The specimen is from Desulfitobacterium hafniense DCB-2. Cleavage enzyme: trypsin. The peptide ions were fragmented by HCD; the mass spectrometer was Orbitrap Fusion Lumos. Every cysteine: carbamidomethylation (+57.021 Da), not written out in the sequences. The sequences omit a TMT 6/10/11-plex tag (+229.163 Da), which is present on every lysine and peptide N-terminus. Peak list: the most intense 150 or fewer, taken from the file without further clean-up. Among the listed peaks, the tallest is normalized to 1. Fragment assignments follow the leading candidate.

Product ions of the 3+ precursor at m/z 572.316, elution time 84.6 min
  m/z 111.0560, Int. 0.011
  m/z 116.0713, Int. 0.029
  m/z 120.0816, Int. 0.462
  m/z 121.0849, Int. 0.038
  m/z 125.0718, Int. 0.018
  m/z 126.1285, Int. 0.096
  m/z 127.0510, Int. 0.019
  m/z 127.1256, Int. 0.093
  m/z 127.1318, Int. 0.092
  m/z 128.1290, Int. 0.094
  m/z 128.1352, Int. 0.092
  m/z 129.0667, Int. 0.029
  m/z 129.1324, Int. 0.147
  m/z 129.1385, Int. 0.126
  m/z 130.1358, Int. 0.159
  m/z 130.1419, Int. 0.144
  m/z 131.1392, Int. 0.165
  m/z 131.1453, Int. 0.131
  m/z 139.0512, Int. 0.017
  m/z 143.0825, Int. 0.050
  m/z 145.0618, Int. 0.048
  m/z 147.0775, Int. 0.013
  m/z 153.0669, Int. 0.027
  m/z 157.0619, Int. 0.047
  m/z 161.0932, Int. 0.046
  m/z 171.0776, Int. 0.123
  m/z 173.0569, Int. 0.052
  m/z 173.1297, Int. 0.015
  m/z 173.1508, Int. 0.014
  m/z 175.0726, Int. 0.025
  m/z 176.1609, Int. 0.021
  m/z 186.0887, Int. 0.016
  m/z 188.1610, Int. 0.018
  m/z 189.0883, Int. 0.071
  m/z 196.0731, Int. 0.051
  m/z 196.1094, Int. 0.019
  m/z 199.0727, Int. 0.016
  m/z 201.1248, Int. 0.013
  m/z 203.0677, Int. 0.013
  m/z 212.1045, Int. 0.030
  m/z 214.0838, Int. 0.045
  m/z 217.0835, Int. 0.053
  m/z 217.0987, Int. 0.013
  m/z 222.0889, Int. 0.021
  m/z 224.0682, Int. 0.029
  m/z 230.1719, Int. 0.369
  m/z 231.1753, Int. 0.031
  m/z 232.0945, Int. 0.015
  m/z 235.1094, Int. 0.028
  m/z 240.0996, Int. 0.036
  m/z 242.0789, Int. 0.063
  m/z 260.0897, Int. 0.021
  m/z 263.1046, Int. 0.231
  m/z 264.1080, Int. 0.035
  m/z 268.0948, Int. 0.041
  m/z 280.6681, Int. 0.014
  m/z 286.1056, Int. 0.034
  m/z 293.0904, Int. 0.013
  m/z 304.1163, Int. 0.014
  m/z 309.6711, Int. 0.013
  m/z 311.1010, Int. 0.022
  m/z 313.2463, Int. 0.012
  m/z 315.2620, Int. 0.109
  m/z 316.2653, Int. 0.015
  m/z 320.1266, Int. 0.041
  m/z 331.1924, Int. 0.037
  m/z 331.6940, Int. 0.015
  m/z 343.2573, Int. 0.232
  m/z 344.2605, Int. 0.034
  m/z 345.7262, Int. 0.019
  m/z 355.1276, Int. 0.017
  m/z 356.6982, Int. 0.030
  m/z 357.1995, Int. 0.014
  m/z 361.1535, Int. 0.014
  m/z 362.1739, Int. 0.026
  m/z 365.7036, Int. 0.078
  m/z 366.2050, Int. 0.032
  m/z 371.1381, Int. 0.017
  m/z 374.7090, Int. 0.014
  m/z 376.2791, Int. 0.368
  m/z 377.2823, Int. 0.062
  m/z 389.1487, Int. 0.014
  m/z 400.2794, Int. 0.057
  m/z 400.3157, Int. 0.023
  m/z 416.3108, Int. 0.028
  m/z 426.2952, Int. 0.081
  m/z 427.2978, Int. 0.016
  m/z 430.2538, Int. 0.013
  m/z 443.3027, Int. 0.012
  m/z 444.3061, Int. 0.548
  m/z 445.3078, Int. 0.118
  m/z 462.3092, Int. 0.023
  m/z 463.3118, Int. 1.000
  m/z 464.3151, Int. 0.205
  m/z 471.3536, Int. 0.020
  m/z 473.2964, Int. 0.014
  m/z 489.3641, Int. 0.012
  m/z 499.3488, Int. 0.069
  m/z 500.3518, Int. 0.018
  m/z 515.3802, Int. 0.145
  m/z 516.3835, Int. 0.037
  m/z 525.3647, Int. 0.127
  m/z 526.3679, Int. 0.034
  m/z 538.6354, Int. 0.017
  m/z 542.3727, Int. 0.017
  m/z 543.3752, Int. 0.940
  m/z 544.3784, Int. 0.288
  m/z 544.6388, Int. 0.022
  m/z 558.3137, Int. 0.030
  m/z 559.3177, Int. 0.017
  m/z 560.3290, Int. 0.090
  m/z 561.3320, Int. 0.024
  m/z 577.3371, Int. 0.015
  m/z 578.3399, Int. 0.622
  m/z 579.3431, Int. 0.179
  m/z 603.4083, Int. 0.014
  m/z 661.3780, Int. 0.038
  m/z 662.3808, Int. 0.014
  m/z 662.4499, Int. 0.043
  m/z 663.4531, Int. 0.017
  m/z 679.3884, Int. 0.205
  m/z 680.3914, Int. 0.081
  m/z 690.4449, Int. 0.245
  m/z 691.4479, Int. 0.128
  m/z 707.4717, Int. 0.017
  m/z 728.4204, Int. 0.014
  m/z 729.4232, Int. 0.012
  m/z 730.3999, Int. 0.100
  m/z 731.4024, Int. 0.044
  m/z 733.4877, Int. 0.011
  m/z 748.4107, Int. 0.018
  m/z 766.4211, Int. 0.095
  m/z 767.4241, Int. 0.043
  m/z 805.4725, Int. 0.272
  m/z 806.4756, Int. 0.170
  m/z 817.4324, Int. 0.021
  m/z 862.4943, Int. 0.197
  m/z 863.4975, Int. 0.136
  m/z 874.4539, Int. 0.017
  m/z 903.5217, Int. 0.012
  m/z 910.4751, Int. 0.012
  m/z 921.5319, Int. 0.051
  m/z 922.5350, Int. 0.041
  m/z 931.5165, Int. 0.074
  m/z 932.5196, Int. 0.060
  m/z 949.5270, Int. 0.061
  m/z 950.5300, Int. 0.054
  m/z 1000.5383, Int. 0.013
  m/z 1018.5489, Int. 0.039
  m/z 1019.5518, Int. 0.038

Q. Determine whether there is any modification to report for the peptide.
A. Modifications to report: none.

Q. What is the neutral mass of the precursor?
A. (m/z − 1.00728) × 3 = 1713.926 Da.

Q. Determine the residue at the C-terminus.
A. Residue: lysine (K).

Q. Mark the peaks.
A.
m/z 463.3118: y_2
m/z 543.3752: b_3
m/z 578.3399: y_3
m/z 444.3061: b_2
m/z 120.0816: immonium F
m/z 230.1719: intact tag
m/z 376.2791: y_1
m/z 544.3784: b_3 iso1
m/z 805.4725: b_5
m/z 690.4449: b_4
m/z 343.2573: b_1
m/z 263.1046: int. FD
m/z 464.3151: y_2 iso1
m/z 679.3884: y_4
m/z 862.4943: b_6
m/z 579.3431: y_3 iso1
m/z 806.4756: b_5 iso1
m/z 131.1392: reporter
m/z 130.1358: reporter
m/z 129.1324: reporter
m/z 515.3802: a_3
m/z 130.1419: reporter
m/z 863.4975: b_6 iso1
m/z 131.1453: reporter
m/z 691.4479: b_4 iso1
m/z 525.3647: b_3-H2O
m/z 129.1385: reporter
m/z 171.0776: int. ST-H2O
m/z 445.3078: b_2 iso1
m/z 315.2620: a_1
m/z 126.1285: reporter
m/z 766.4211: y_5
m/z 128.1290: reporter
m/z 127.1256: reporter
m/z 127.1318: reporter
m/z 128.1352: reporter
m/z 560.3290: y_3-H2O
m/z 426.2952: b_2-H2O
m/z 680.3914: y_4 iso1
m/z 931.5165: b_7-H2O
m/z 189.0883: int. ST
m/z 242.0789: int. DGS-H2O
m/z 377.2823: y_1 iso1
m/z 949.5270: b_7
m/z 932.5196: b_7-H2O iso1
m/z 950.5300: b_7 iso1
m/z 217.0835: int. TD
m/z 173.0569: int. DG
m/z 921.5319: a_7
m/z 145.0618: int. GS
m/z 157.0619: int. SS-H2O
m/z 161.0932: int. ST-CO
m/z 214.0838: int. GSS-H2O
m/z 662.4499: a_4
m/z 767.4241: y_5 iso1
m/z 922.5350: a_7 iso1
m/z 320.1266: int. FDG
m/z 1018.5489: b_8-H2O
m/z 661.3780: y_4-H2O
m/z 1019.5518: b_8-H2O iso1
m/z 121.0849: immonium F iso1
m/z 516.3835: a_3 iso1
m/z 331.1924: y_4-H2O++
m/z 264.1080: int. FD iso1
m/z 344.2605: b_1 iso1
m/z 526.3679: b_3-H2O iso1
m/z 286.1056: int. STD-H2O
m/z 231.1753: intact tag iso1
m/z 416.3108: a_2
m/z 235.1094: int. FD-CO
m/z 362.1739: int. VFD
m/z 175.0726: int. SS
m/z 561.3320: y_3-H2O iso1
m/z 260.0897: int. DGS
m/z 127.0510: int. GS-H2O
m/z 748.4107: y_5-H2O
m/z 663.4531: a_4 iso1
m/z 427.2978: b_2-H2O iso1
m/z 199.0727: int. TD-H2O
m/z 173.1297: int. TV-CO
m/z 331.6940: y_4-H2O++ iso1
m/z 232.0945: int. GSS
m/z 316.2653: a_1 iso1
m/z 662.3808: y_4-H2O iso1
m/z 374.7090: y_5-H2O++
m/z 280.6681: y_3-H2O++
m/z 304.1163: int. STD
m/z 201.1248: int. TV
m/z 203.0677: int. DS
m/z 147.0775: int. SS-CO
m/z 910.4751: y_7

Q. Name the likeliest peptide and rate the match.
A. ITVFDGSSTDSK (99%)

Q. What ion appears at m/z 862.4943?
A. For m/z 862.4943, the assignment is b_6: the first 6 residues (ITVFDG), charge 1+.

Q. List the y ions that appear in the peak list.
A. y1, y2, y3, y4, y5 and y7.